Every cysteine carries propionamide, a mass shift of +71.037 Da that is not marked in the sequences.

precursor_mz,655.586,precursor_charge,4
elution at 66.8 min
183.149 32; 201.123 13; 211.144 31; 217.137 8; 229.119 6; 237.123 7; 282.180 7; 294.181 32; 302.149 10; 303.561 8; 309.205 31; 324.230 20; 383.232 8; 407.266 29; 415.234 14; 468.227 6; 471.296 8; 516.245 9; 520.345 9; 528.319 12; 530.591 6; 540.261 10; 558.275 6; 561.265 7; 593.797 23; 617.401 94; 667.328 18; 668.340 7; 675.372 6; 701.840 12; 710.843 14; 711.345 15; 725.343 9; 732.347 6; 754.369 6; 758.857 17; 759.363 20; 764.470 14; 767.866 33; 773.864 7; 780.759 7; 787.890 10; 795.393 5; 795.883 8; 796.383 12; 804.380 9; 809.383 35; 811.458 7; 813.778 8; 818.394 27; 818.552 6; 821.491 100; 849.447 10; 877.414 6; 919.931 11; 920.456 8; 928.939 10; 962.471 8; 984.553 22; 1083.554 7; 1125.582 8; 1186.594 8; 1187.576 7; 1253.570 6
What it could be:
1) APITSLHEAHEFSNTYGFPIIFK [confident]
Molecular formula: C124H179N29O34; Theoretical neutral mass: 2618.3169 Da; Backbone bonds with an ion: 14 of 22; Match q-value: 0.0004; Protein: Pyruvate carboxylase, mitochondrial (PC, Q29RK2); Species: Bos taurus; Observed mass: 2618.315 Da; Order not fixed by the main ion series: A1-I3, S5-E8, A9-E11, F22-K23
Explained peaks:
  294.181 y2
  407.266 y3
  520.345 y4
  617.401 y5
  309.205 y5++
  764.470 y6
  821.491 y7
  984.553 y8
  282.180 b3
  383.232 b4
  849.447 b8
  1186.594 b11
  593.797 b11++
  667.328 b12++
  710.843 b13++
  767.866 b14++
  818.394 b15++
  701.840 b13-H2O++
  758.857 b14-H2O++
  759.363 b14-NH3++
  809.383 b15-H2O++
  919.931 b17-NH3++
  183.149 int. PI-CO
  201.123 int. SL
  211.144 int. PI
  302.149 int. GFP
  324.230 int. PII
  415.234 int. GFPI
  471.296 int. FPII
  711.345 b13++ 13C

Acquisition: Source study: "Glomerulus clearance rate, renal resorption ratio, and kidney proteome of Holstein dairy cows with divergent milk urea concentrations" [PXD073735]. Origin (species): Bos taurus. Conditions of this sample: strain: German Holstein; material: kidney cortex and medulla; medium: total mixed ration, 15% crude protein. The protease used was trypsin. The instrument in this experiment was Q Exactive HF.